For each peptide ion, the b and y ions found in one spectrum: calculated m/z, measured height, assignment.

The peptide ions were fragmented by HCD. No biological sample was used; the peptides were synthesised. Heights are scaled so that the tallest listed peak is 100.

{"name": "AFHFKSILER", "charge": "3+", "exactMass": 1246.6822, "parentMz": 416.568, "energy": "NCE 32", "peak_list": [[175.1190,34.0,"y1"],[209.1264,3.0,"y3^2"],[219.1128,5.0,"b2"],[304.1616,30.0,"y2"],[356.1717,28.0,"b3"],[359.6872,2.0,"b6^2"],[373.2320,4.0,"y6^2"],[417.2456,100.0,"y3"],[446.7662,5.0,"y7^2"],[503.2401,8.0,"b4"],[515.2957,31.0,"y8^2"],[530.3297,22.0,"y4"],[588.8298,5.0,"y9^2"],[617.3617,52.0,"y5"],[631.3351,3.0,"b5"],[718.3671,3.0,"b6"],[745.4567,33.0,"y6"],[892.5251,29.0,"y7"]]}

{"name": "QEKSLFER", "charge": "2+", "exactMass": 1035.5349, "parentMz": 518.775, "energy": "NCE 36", "peak_list": [[175.1190,39.0,"y1"],[258.1085,3.0,"b2"],[304.1616,12.0,"y2"],[390.2242,6.0,"y6^2"],[451.2299,33.0,"y3"],[564.3140,36.0,"y4"],[651.3461,100.0,"y5"],[779.4410,59.0,"y6"],[908.4836,10.0,"y7"]]}

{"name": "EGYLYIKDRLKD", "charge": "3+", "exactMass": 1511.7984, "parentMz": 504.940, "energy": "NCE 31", "peak_list": [[134.0448,7.0,"y1"],[187.0713,4.0,"b2"],[262.1397,3.0,"y2"],[266.1661,2.0,"y4^2"],[323.6796,2.0,"y5^2"],[350.1347,1.0,"b3"],[387.7271,21.0,"y6^2"],[444.2691,38.0,"y7^2"],[525.8007,100.0,"y8^2"],[531.3250,5.0,"y4"],[582.3428,49.0,"y9^2"],[646.3519,12.0,"y5"],[663.8745,11.0,"y10^2"],[690.3877,5.0,"b11^2"],[692.3852,13.0,"y11^2"],[774.4468,21.0,"y6"],[887.5309,6.0,"y7"],[1050.5942,2.0,"y8"]]}

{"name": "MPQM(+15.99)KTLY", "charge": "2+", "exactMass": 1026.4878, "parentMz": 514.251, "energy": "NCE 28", "peak_list": [[182.0812,30.0,"y1"],[229.1005,7.0,"b2"],[295.1652,10.0,"y2"],[357.1591,3.0,"b3"],[400.2046,6.0,"y6^2"],[423.7142,5.0,"b7^2"],[448.7310,100.0,"y7^2"],[504.1945,3.0,"b4"],[524.3079,3.0,"y4"],[632.2895,4.0,"b5"],[671.3433,7.0,"y5"],[733.3372,6.0,"b6"],[799.4019,6.0,"y6"],[846.4212,7.0,"b7"],[896.4546,24.0,"y7"]]}

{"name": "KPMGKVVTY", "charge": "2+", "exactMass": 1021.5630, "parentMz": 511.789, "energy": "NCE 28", "peak_list": [[182.0812,60.0,"y1"],[226.1550,17.0,"b2"],[283.1288,81.0,"y2"],[321.1938,1.0,"b6^2"],[357.1955,9.0,"b3"],[370.7280,11.0,"b7^2"],[382.1973,3.0,"y3"],[414.2169,15.0,"b4"],[421.2519,40.0,"b8^2"],[447.7413,65.0,"y8^2"],[542.3119,8.0,"b5"],[609.3607,1.0,"y5"],[641.3803,15.0,"b6"],[666.3821,17.0,"y6"],[740.4487,66.0,"b7"],[797.4226,25.0,"y7"],[894.4753,100.0,"y8"]]}

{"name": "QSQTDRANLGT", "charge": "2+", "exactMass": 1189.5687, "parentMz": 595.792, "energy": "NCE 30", "peak_list": [[120.0655,68.3,"y1"],[177.0870,46.7,"y2"],[216.0979,50.0,"b2"],[290.1711,15.0,"y3"],[451.2097,45.0,"b8^2"],[536.2625,31.7,"b10^2"],[631.3522,30.0,"y6"],[746.3792,45.0,"y7"],[847.4268,95.0,"y8"],[901.4122,53.3,"b8"],[975.4854,100.0,"y9"],[1014.4963,18.3,"b9"],[1062.5175,33.3,"y10"]]}

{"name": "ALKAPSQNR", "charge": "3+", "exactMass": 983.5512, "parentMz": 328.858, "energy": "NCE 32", "peak_list": [[175.1190,44.0,"y1"],[185.1284,7.0,"b2"],[289.1619,27.0,"y2"],[301.1562,24.0,"y5^2"],[313.2234,20.0,"b3"],[384.2605,35.0,"b4"],[417.2205,30.0,"y3"],[504.2525,45.0,"y4"],[601.3052,100.0,"y5"],[672.3423,62.0,"y6"]]}

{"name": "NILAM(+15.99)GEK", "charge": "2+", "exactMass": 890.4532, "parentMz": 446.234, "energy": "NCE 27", "peak_list": [[147.1128,2.0,"y1"],[228.1343,26.0,"b2"],[332.6703,2.0,"y6^2"],[333.1768,5.0,"y3"],[341.2183,5.0,"b3"],[389.2124,2.0,"y7^2"],[480.2122,5.0,"y4"],[551.2494,29.0,"y5"],[664.3334,100.0,"y6"],[777.4175,2.0,"y7"]]}

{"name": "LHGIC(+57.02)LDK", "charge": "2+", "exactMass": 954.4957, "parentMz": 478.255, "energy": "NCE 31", "peak_list": [[147.1128,15.0,"y1"],[251.1503,52.0,"b2"],[262.1397,14.0,"y2"],[308.1717,9.0,"b3"],[375.2238,8.0,"y3"],[421.2558,3.0,"b4"],[421.7131,100.0,"y7^2"],[535.2545,15.0,"y4"],[581.2864,9.0,"b5"],[648.3385,6.0,"y5"],[694.3705,2.0,"b6"],[705.3600,78.0,"y6"],[809.3975,4.0,"b7"],[842.4189,6.0,"y7"]]}

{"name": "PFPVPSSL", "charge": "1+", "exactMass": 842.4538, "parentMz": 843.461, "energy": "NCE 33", "peak_list": [[219.1339,4.0,"y2"],[245.1284,61.0,"b2"],[306.1660,3.0,"y3"],[342.1812,39.0,"b3"],[403.2187,100.0,"y4"],[441.2496,31.0,"b4"],[502.2871,3.0,"y5"],[538.3024,2.0,"b5"],[599.3399,23.0,"y6"],[712.3665,1.0,"b7"],[746.4083,6.0,"y7"]]}

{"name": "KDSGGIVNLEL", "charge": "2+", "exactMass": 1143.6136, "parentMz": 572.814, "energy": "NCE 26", "peak_list": [[132.1019,31.0,"y1"],[261.1445,18.0,"y2"],[329.1819,10.0,"b7^2"],[331.1612,1.0,"b3"],[374.2286,7.0,"y3"],[386.2034,30.0,"b8^2"],[442.7455,29.0,"b9^2"],[445.2041,4.0,"b5"],[488.2715,4.0,"y4"],[507.2667,8.0,"b10^2"],[558.2882,41.0,"b6"],[587.3399,4.0,"y5"],[657.3566,54.0,"b7"],[771.3995,100.0,"b8"],[884.4836,90.0,"b9"],[1013.5262,56.0,"b10"]]}

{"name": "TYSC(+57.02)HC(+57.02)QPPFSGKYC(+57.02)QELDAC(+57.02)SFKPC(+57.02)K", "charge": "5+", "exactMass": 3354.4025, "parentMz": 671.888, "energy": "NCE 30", "peak_list": [[147.1128,19.0,"y1"],[265.1183,45.0,"b2"],[307.1435,15.0,"y2"],[383.6995,7.0,"y6^2"],[404.1962,100.0,"y3"],[463.7148,16.0,"y7^2"],[469.1682,13.0,"b7^2"],[499.2333,26.0,"y8^2"],[517.6946,5.0,"b8^2"],[532.2912,21.0,"y4"],[556.7468,12.0,"y9^2"],[613.2888,13.0,"y10^2"],[649.2399,4.0,"b5"],[664.2988,12.0,"y16^3"],[677.8101,5.0,"y11^2"],[679.3596,20.0,"y5"],[693.3095,23.0,"y17^3"],[742.3323,13.0,"y18^3"],[766.3916,49.0,"y6"],[774.6832,41.0,"y19^3"],[807.0342,68.0,"y20^3"],[809.2705,6.0,"b6"],[821.8547,5.0,"y13^2"],[903.3864,17.0,"y14^2"],[926.4222,37.0,"y7"],[937.3291,54.0,"b7"],[995.9446,6.0,"y16^2"],[997.4594,25.0,"y8"],[1039.4607,23.0,"y17^2"],[1112.4863,32.0,"y9"],[1112.9949,5.0,"y18^2"],[1161.5212,12.0,"y19^2"],[1225.5704,11.0,"y10"]]}

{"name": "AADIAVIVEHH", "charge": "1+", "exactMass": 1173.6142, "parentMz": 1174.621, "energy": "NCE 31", "peak_list": [[156.0768,74.0,"y1"],[258.1085,21.0,"b3"],[293.1357,70.0,"y2"],[371.1925,37.0,"b4"],[422.1783,37.0,"y3"],[442.2296,75.0,"b5"],[521.2466,51.0,"y4"],[541.2980,100.0,"b6"],[634.3307,27.0,"y5"],[654.3821,47.0,"b7"],[733.3992,8.0,"y6"],[753.4505,20.0,"b8"],[804.4363,11.0,"y7"]]}

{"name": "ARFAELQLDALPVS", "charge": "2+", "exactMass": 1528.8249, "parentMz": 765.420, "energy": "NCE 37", "peak_list": [[205.1183,15.0,"y2"],[228.1455,5.0,"b2"],[302.1711,100.0,"y3"],[375.2139,2.0,"b3"],[408.7218,13.0,"b7^2"],[415.2551,5.0,"y4"],[446.2510,6.0,"b4"],[465.2638,4.0,"b8^2"],[522.7773,5.0,"b9^2"],[575.2936,30.0,"b5"],[688.3777,22.0,"b6"],[816.4363,31.0,"b7"],[929.5203,4.0,"b8"],[1044.5472,92.0,"b9"],[1115.5844,58.0,"b10"],[1228.6685,36.0,"b11"]]}